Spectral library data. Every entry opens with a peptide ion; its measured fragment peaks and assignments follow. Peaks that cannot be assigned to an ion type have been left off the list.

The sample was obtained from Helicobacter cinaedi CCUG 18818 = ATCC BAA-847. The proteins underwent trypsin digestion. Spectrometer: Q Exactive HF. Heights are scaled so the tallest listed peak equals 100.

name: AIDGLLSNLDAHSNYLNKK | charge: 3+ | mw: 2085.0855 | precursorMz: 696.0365
m/z (Th),height,label
110.072,8,immonium H
129.102,33,y1-H2O
130.087,7,y1-NH3
136.075,9,immonium Y
147.113,10,y1
157.134,100,a2
185.129,26,b2
201.124,8,LS internal
202.083,7,SN internal
228.135,7,NL internal
229.119,5,ID internal
243.145,6,NK internal
272.161,7,a3
275.208,8,y2
286.140,39,IDG internal
300.156,6,b3
315.166,6,LSN internal
357.176,20,b4
389.249,10,y3
399.225,4,IDGL internal
442.266,7,a5
470.261,6,b5
502.338,5,y4
651.841,6,y11 2+
743.876,10,y13-NH3 2+
752.380,24,y13 2+
799.917,6,y14-H2O 2+
800.412,9,y14-NH3 2+
808.922,27,y14 2+
865.469,5,y15 2+
866.470,20,y7
885.457,4,y16-NH3 2+
893.975,9,y16 2+
942.471,4,y17-H2O 2+
942.983,11,y17-NH3 2+
951.492,18,y17 2+
1003.540,17,y8
1074.573,17,y9
1189.594,21,y10
1416.733,4,y12
1503.758,10,y13
P(correct): 99%